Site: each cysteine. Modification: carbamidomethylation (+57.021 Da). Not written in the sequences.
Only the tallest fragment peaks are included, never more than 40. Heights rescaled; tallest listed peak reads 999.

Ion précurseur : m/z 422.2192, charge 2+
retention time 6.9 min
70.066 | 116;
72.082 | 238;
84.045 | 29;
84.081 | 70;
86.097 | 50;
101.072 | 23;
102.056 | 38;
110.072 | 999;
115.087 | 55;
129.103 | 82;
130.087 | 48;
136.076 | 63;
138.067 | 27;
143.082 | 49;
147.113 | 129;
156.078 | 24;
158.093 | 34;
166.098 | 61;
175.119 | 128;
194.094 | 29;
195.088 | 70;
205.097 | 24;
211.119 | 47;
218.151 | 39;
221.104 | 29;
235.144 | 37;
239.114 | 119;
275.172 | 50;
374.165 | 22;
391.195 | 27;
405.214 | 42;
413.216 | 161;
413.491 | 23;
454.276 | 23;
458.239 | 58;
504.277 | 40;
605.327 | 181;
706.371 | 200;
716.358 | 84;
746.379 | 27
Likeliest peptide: HTTLSER
Chance of being right: 99%
Modifications: none; Chemical formula: C34H58N12O13; Precursor error: -0.9 ppm; Cleavages seen: 5 of 6; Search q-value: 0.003; Observed mass: 842.424 Da; Order not fixed by the main ion series: S5-E6
Fragment ions: imm H 110.072 | y6 706.371 | y5 605.327 | p-18(2+) 413.216 | y1 175.119 | b2 239.114 | imm L/I 86.097 | a2 211.119 | y4 504.277 | imm E 102.056 | y1-17 158.093 | imm E-18 84.045 | b2-18 221.104 | y3 391.195 | y3-17 374.165

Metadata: Apparently 1 µg total protein injected on a Q Exactive with a 12 cm column at room temperature; acetic acid may have been used in extraction. Proteolysis was carried out with trypsin. Note that fragmentation was by HCD.